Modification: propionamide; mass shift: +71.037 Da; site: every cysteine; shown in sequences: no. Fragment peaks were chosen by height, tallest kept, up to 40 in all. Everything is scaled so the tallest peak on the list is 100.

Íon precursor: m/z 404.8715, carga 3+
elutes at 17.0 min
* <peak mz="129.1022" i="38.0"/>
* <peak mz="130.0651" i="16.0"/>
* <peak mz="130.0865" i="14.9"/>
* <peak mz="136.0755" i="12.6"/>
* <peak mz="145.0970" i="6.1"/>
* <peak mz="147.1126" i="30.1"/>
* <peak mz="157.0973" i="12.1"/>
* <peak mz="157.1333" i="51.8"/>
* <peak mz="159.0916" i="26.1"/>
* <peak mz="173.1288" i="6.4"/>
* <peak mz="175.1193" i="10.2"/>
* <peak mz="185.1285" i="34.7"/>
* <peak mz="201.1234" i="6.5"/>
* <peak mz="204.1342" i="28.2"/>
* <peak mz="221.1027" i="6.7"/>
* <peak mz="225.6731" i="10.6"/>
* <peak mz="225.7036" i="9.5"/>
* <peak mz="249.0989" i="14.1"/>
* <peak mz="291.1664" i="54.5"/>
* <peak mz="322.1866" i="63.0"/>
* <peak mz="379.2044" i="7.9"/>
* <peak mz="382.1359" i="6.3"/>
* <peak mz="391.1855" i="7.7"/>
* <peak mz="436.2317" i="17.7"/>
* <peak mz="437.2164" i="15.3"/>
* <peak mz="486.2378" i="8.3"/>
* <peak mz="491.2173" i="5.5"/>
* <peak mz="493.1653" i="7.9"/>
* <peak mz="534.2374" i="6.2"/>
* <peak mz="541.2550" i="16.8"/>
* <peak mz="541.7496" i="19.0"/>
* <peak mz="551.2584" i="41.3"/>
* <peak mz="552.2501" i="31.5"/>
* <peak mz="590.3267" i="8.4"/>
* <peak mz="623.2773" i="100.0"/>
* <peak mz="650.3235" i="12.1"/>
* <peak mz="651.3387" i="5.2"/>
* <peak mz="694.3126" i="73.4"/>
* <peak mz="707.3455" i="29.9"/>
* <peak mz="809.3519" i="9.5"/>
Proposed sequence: IQHQ[Deamidated]DWLSGK
Match confidence: probable
Not ruled out: IQ[Deamidated]HQDWLSGK - outside chance
The fragments leave the site open.
Modifications: deamidation on Q4
Chemical formula: C54H81N15O17
Matched intensity: 42%
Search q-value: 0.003
Observed mass: 1211.593 Da
Residues the ladder does not order: I1-Q2, Q4-D5
Annotation for the first candidate:
147.1126: y1
204.1342: y2
291.1664: y3
590.3267: y5
486.2378: y8++
379.2044: b3
623.2773: b5
809.3519: b6
129.1022: y1-H2O
130.0865: y1-NH3
541.2550: y9-H2O++
541.7496: y9-NH3++
491.2173: b4-NH3
382.1359: internal HQ[Deamidated]D
159.0916: W immonium

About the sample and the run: Proteins were subjected to digestion with trypsin. Recorded with HCD fragmentation (instrument: Orbitrap Exploris 240).